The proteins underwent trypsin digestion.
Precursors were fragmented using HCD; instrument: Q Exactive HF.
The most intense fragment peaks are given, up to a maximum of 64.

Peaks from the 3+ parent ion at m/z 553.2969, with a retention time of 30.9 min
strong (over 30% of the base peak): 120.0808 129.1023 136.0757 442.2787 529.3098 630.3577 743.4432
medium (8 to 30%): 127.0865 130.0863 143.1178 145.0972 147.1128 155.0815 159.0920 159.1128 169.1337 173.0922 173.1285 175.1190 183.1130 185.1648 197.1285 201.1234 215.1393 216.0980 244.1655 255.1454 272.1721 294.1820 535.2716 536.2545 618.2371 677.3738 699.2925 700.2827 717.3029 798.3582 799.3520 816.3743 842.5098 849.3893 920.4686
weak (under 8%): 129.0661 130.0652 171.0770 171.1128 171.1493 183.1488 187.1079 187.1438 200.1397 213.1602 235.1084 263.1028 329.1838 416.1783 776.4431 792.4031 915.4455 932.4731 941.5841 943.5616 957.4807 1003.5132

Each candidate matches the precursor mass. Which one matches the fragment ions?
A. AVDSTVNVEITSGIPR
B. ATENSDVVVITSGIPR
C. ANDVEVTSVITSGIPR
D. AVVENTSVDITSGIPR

ATENSDVVVITSGIPR, labeled B. Counting the matched b and y ions gives 8 for A, 14 for B, 9 for C and 8 for D.

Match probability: 0.99
Identified fragments:
630.3577: y6
529.3098: y5
743.4432: y7
442.2787: y4
255.1454: y2-NH3
842.5098: y8
272.1721: y2
175.1190: y1
185.1648: int VI-CO
816.3743: b8
717.3029: b7
145.0972: a2
143.1178: int GI-CO
699.2925: b7-H2O
215.1393: int IT
799.3520: b8-NH3
173.0922: b2
700.2827: b7-NH3
618.2371: b6
197.1285: int IT-H2O
155.0815: b2-H2O
798.3582: b8-H2O
187.1438: int IT-CO
213.1602: int VI
416.1783: b4
171.1128: int GI
941.5841: y9
915.4455: b9